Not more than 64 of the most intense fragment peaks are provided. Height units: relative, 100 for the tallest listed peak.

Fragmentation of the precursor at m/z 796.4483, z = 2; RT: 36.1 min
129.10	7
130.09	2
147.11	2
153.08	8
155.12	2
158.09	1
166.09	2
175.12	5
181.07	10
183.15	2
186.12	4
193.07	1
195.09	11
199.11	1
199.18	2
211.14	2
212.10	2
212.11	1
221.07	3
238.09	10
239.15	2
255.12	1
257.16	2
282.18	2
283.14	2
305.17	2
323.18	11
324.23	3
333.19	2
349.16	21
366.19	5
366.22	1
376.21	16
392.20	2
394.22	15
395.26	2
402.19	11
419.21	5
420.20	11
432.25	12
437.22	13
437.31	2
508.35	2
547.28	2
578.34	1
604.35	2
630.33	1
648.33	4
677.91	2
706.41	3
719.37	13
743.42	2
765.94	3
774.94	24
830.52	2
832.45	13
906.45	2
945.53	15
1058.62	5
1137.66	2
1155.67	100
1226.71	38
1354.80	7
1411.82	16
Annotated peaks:
y1	175.12
y3	333.19
y4	432.25
y5	547.28
y6	648.33
y7	719.37
y8	832.45
y9	945.53
y10	1058.62
y11	1155.67
y11++	578.34
y12	1226.71
y13	1354.80
y13++	677.91
y14	1411.82
y14++	706.41
b1	181.07
b2	238.09
b3	366.19
b4	437.22
y1-NH3	158.09
y11-H2O	1137.66
b3-NH3	349.16
b4-H2O	419.21
b4-NH3	420.20
b6-NH3	630.33
b7-NH3	743.42
a1	153.08
internal-PI-CO	183.15
internal-GK	186.12
internal-PI	211.14
internal-GKA	257.16
internal-API	282.18
internal-PIL	324.23
internal-APIL	395.26
internal-PILI	437.31
internal-PILIA	508.35
Top hit: (carb)-HGKAPILIATDVASR
Confidence in the match: very strong
PTMs: carbamylation on the N-terminus; Elemental formula: C69H118N22O21; Share of listed intensity explained: 72%; Backbone bonds with an ion: 13 of 14; Species: Homo sapiens

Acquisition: The sample derives from Homo sapiens. Conditions of this sample: clinical group: histologically normal; time: fetal; material: testis; extract: basic reversed-phase peptide fractionation; method: basic reversed-phase fractionation, LTQ Orbitrap Elite; fraction: 11. The proteins underwent trypsin digestion. Ion dissociation was performed by HCD.